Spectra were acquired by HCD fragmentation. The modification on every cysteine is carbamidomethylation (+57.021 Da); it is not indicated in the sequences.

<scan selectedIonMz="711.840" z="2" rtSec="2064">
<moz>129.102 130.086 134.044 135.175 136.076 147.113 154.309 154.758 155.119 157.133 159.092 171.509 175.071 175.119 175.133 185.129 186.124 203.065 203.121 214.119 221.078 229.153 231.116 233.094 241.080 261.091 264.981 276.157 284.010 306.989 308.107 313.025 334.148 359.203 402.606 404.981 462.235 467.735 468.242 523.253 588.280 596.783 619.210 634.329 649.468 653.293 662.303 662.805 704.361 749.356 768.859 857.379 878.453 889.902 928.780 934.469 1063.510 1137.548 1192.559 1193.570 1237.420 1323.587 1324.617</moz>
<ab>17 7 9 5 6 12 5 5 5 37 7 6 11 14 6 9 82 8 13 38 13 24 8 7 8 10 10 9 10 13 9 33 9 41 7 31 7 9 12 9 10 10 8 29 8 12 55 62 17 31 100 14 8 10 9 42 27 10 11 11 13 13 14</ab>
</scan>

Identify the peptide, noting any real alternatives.
VMEEGKDFQPSR
Chance of being right: 0.99
Other possibilities: none

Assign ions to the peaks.
175.119 = y1 +R; 359.203 = y3 +PS; 634.329 = y5 +FQ; 749.356 = y6 +D; 934.469 = y8 +GK; 467.735 = y8^2; 1063.510 = y9 +E; 1192.559 = y10 +E; 596.783 = y10^2; 1323.587 = y11 +M; 662.303 = y11^2; 231.116 = b2 +VM; 523.253 = y9-18^2; 653.293 = y11-18^2; 203.121 = a2; 662.805 = y11^2 13C; 1193.570 = y10 13C

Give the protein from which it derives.
Coatomer subunit beta' (COPB2, P35606), residues 835 to 846.